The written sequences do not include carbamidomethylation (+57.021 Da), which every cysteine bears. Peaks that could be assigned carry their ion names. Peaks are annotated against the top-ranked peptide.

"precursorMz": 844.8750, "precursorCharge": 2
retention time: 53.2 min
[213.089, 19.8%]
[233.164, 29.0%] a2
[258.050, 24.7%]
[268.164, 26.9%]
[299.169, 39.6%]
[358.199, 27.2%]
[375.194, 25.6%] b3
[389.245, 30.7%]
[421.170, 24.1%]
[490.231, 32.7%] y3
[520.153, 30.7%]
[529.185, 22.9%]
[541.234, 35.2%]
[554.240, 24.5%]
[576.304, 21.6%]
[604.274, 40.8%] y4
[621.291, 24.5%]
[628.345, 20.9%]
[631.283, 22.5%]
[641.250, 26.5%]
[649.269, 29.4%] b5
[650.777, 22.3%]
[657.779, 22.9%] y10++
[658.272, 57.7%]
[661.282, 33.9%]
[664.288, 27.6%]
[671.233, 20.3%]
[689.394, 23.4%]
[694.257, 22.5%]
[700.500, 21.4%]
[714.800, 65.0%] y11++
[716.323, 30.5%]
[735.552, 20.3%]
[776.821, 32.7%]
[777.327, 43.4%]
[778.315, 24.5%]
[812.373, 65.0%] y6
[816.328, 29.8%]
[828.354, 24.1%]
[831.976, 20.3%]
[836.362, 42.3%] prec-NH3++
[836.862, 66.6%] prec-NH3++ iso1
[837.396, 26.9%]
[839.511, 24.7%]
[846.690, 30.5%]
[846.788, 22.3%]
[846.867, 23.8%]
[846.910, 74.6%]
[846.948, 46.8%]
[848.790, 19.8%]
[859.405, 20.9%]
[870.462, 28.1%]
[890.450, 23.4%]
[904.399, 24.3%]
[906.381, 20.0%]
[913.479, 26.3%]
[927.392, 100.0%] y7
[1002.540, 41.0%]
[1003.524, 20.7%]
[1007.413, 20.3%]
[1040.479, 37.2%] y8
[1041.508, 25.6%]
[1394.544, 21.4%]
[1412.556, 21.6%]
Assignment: FINNCLDAHNEWR (0.99)
Modifications: only the fixed ones
Formula: C73H105N23O22S
Mass error: -10.1 ppm
Share of listed intensity explained: 28%
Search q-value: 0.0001
Neutral mass: 1687.735 Da
Termini: one end was not made by the enzyme

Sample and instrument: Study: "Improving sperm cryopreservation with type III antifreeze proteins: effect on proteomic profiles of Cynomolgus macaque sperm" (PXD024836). The sample: organism: Macaca fascicularis; material: sperm. Protease: trypsin. The instrument used was timsTOF Pro.